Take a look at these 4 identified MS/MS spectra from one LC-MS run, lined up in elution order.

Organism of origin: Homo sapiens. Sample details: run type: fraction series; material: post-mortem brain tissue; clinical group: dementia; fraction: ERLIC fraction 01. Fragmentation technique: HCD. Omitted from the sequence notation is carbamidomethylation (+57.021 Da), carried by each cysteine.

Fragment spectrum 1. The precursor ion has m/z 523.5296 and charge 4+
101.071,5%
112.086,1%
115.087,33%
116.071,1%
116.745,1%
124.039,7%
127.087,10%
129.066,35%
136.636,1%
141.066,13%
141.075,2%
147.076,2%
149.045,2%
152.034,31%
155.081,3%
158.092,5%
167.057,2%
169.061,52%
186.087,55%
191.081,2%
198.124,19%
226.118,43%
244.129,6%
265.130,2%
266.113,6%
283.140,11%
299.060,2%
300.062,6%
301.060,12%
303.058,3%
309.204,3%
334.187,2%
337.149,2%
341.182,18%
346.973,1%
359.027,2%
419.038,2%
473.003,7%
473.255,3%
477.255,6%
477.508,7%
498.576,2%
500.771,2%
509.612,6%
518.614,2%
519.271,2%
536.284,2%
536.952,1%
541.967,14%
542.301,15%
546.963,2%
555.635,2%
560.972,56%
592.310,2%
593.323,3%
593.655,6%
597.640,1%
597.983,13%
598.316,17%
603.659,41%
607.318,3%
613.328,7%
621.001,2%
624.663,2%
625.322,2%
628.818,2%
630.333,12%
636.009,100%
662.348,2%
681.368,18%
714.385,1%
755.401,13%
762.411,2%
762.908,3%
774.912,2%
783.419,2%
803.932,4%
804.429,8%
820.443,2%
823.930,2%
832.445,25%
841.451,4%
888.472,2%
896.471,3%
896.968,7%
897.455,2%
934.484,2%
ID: GQPQGPPRPPQGGRPSRPPQ
Certainty: 0.99
Fragment ions: y18^3+ (636.009) | y16^3+ (560.972) | b2 (186.087) | b2-NH3 (169.061) | y2-H2O (226.118) | y17^3+ (603.659) | y1-H2O (129.066) | y16-NH3^2+ (832.445) | y3 (341.182) | y6 (681.368) | y15^3+ isotope (542.301) | y15^3+ (541.967) | y14-NH3^2+ (755.401) | b3 (283.140) | int GP-CO (127.087) | y15-NH3^2+ isotope (804.429) | y18^4+ isotope (477.508) | b3-NH3 (266.113) | y18^4+ (477.255) | y14^3+ (509.612) | y2 (244.129) | a2 (158.092) | Imm-Q (101.071) | y15-NH3^2+ (803.932) | int GP (155.081) | y17-NH3^2+ (896.471) | y7-NH3 (820.443) | y9-NH3 (934.484) | prec-NH3^4+ (519.271) | b3-H2O (265.130) | y1 (147.076) | Imm-R-NH3 (112.086)

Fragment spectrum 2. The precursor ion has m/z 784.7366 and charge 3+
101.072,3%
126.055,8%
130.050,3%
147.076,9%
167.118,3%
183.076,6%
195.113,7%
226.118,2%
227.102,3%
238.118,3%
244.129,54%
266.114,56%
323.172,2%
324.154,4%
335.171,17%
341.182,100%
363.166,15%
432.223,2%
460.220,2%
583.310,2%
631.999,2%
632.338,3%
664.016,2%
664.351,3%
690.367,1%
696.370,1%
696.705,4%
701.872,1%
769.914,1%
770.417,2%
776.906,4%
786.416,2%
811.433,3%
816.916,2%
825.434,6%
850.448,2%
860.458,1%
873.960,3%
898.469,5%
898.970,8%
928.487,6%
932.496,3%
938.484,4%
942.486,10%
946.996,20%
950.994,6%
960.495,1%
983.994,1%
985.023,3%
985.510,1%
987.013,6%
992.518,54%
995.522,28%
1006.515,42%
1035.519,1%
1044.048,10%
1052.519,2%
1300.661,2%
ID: [Gln->pyro-Glu]-QGPPPPPQGGRPPRPAQGQQPPQ
Certainty: 0.90
Fragment ions: y3 (341.182) | b3 (266.114) | y2 (244.129) | b20^2+ (1006.515) | y19^2+ (995.522) | y18^2+ (946.996) | a4 (335.171) | b4 (363.166) | b19^2+ (942.486) | y20^2+ (1044.048) | y1 (147.076) | y17^2+ isotope (898.970) | int PP (195.113) | y19-NH3^2+ (987.013) | y17^2+ (898.469) | b16-H2O^2+ (776.906) | y18-NH3^2+ (938.484) | y3-NH3 (324.154) | Imm-Q (101.072) | y1-NH3 (130.050) | int PP-CO (167.118) | a3 (238.118) | y2-NH3 (227.102) | b11 (1052.519) | b5 (460.220) | a5 (432.223) | y2-H2O (226.118) | y3-H2O (323.172) | b14^2+ (701.872) | y20^3+ (696.370)

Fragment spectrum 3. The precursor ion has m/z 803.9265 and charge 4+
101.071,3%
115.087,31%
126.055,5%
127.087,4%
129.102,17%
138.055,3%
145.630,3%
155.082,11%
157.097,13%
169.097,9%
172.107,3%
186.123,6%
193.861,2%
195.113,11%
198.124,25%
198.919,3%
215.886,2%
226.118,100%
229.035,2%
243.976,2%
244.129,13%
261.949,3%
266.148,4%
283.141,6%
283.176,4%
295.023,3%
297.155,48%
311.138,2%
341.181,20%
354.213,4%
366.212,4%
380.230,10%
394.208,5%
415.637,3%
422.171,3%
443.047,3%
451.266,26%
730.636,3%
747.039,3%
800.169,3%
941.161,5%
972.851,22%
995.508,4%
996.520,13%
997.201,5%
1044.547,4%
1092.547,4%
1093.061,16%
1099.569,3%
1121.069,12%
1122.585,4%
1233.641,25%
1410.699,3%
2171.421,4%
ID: PQAPPAGKPQGPPPPPQGGRPPRPAQGQQPPQ
Certainty: 0.90
Fragment ions: b2 (226.118) | b3 (297.155) | int PPAGK (451.266) | y24^2+ (1233.641) | a2 (198.124) | y29^3+ (972.851) | y3 (341.181) | y2 (244.129) | y30^3+ (996.520) | int GP (155.082) | int PP (195.113) | int AP (169.097) | int PQG (283.141) | int GK (186.123) | b4 (394.208) | int GP-CO (127.087) | y19^2+ (995.508) | int GKP (283.176) | int APP (266.148) | int KPQ (354.213) | a4 (366.212) | Imm-Q (101.071)

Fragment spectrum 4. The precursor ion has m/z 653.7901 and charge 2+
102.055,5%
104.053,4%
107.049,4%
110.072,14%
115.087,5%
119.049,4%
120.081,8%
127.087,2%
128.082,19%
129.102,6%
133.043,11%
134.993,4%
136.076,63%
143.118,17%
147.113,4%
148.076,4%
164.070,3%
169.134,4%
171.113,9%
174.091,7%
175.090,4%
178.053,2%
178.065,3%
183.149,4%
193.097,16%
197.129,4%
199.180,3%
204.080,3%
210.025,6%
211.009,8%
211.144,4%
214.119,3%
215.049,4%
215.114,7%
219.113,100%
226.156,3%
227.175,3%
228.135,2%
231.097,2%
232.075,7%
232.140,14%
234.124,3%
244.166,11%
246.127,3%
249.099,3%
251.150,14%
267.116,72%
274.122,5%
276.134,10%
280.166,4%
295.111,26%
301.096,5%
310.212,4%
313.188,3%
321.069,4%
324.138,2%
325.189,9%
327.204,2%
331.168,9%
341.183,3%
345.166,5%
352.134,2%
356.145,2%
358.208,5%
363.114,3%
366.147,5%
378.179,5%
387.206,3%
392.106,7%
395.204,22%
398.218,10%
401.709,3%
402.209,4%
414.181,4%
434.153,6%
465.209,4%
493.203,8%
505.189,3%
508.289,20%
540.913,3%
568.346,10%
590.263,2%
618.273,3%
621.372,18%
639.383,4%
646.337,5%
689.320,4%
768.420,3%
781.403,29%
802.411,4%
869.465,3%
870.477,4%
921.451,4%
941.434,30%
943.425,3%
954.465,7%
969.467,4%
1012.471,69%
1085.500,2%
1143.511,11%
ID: YMACCLLYRG
Certainty: 0.99
Fragment ions: a2 (267.116) | y8 (1012.471) | Imm-Y (136.076) | y7 (941.434) | y6 (781.403) | b2 (295.111) | y3 (395.204) | y4 (508.289) | y5 (621.372) | y2 (232.140) | y9 (1143.511) | Imm-C(cam) (133.043) | int AC (232.075) | y2-NH3 (215.114) | int ACC (392.106) | int CCL (434.153) | b3 (366.147) | y3-NH3 (378.179) | int CL (274.122) | Imm-M (104.053) | int CC (321.069) | int ACCL (505.189) | int CL-CO (246.127) | int AC-CO (204.080) | int LL-CO (199.180) | int CLL (387.206) | int MAC (363.114) | int LL (227.175)